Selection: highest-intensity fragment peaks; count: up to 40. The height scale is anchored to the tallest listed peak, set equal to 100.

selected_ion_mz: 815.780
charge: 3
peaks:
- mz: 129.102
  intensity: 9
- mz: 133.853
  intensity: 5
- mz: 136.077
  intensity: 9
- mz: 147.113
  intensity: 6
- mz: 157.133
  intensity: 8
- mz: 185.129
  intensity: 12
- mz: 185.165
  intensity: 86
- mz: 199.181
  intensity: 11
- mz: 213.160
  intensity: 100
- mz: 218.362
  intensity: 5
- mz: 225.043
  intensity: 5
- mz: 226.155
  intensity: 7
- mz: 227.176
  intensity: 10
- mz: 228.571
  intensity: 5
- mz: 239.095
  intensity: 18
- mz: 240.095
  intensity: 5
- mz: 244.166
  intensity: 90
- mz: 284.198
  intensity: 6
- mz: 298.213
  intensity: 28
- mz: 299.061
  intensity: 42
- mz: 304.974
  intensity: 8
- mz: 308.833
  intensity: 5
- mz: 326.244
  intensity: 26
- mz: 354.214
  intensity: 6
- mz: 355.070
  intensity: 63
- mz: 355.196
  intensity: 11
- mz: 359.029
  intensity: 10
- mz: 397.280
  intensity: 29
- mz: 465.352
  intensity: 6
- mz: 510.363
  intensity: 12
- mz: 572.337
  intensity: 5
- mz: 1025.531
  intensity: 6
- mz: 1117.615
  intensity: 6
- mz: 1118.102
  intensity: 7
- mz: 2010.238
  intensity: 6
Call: VLLALIDTGLTREEAYDTVQPK, probability 90%
Formula: C109H181N27O36 | Calculated monoisotopic mass: 2444.3163 Da | Bond coverage: 7 of 21 | Protein: Adenylosuccinate lyase (purB, P12047)
Fragment ions: 129.10 y1-H2O | 136.08 immonium Y | 147.11 y1 | 157.13 int(LA-CO) | 185.13 int(LA) | 185.17 a2 | 199.18 int(LL-CO) | 213.16 b2 | 226.16 y2-H2O | 227.18 int(LL) | 244.17 y2 | 298.21 int(LLA) | 326.24 b3 | 354.21 y3-H2O | 355.20 y3-NH3 | 397.28 b4 | 510.36 b5 | 572.34 y5

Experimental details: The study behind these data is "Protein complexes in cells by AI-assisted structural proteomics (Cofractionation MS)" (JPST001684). Sample organism: Bacillus subtilis subsp. subtilis str. 168. Conditions of this sample: strain: 168. The digest was prepared with trypsin. Which instrument? Q Exactive.